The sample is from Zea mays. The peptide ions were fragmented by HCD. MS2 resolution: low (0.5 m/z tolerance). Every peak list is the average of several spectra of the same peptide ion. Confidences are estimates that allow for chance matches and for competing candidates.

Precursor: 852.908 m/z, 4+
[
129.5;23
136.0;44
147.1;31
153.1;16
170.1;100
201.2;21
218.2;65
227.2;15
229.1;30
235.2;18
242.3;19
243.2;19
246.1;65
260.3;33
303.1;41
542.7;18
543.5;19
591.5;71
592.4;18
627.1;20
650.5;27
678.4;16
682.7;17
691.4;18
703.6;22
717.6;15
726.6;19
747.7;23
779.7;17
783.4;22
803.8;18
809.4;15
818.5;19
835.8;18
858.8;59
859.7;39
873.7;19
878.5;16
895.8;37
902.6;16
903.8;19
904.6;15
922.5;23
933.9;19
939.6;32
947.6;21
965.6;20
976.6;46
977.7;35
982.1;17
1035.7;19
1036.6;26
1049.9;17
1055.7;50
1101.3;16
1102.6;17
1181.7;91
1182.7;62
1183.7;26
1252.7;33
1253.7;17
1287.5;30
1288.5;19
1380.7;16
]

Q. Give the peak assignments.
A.
147.1,y1
260.3,y2
703.6,y6
818.5,y7
947.6,y8
1181.7,y10
591.5,y10^2+
1252.7,y11
627.1,y11^2+
1380.7,y12
747.7,y13^2+
803.8,y14^2+
903.8,y16^2+
783.4,y20^3+
1287.5,y22^2+
939.6,y24^3+
982.1,y25^3+
1036.6,y26^3+
246.1,b2
303.1,b3
242.3,y2-H2O
243.2,y2-NH3
229.1,b2-NH3
218.2,a2
136.0,Imm-Y
1182.7,y10 M+1
1253.7,y11 M+1

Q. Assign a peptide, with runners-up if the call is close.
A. NMGYQNQPEHEQFAQLLQAPHEDAQMIIK [high, 99%]